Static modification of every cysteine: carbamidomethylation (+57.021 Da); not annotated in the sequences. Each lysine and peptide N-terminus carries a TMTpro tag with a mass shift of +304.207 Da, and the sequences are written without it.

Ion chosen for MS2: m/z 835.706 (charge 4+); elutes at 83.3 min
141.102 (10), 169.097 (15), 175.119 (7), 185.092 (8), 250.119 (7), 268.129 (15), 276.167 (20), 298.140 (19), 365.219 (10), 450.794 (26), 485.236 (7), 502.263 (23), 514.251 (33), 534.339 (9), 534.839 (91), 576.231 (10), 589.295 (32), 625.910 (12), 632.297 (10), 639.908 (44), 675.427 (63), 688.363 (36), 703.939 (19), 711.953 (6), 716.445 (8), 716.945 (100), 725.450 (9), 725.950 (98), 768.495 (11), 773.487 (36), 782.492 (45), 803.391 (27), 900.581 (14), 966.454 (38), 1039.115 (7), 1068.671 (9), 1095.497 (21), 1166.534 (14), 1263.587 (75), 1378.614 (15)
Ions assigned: y1 +R 175.12, y2 +T 276.17, y4 +PE 502.26, y5 +S 589.30, y6 +V 688.36, y7 +D 803.39, y8 +Y 966.45, y9 +E 1095.50, y10 +A 1166.53, y11 +P 1263.59, y11^2 632.30, y12 +D 1378.61, b2 +YK 900.58, b2^2 450.79, b4 +PA 1068.67, b4^2 534.84, b6^2 +PL 639.91, b7^2 +A 675.43, b8^2 +T 725.95, b9^2 +L 782.49, b14^2 1039.12, y4-NH3 485.24, b8-H2O^2 716.95, b9-H2O^2 773.49, int(PA-CO) 141.10, int(PA) 169.10, int(PS) 185.09, int(PAE) 298.14, int(PSTLD) 514.25, int(PAEYD) 576.23
Shortlist: {"YKPAPLATLPSTLDPAEYDVSPETR": 0.99}
PTMs: only the fixed ones; Formula: C139[13C]14H241N31[15N]4O47; Intensity explained: 90%; Bond coverage: 17 of 24; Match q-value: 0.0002; Organism: Mus musculus

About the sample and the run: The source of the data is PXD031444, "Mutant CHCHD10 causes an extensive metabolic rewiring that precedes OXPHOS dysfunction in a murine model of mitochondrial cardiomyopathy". Source organism: Mus musculus. The sample: material: heart. The protease here was trypsin. Instrument and fragmentation method: Orbitrap Fusion Lumos, HCD.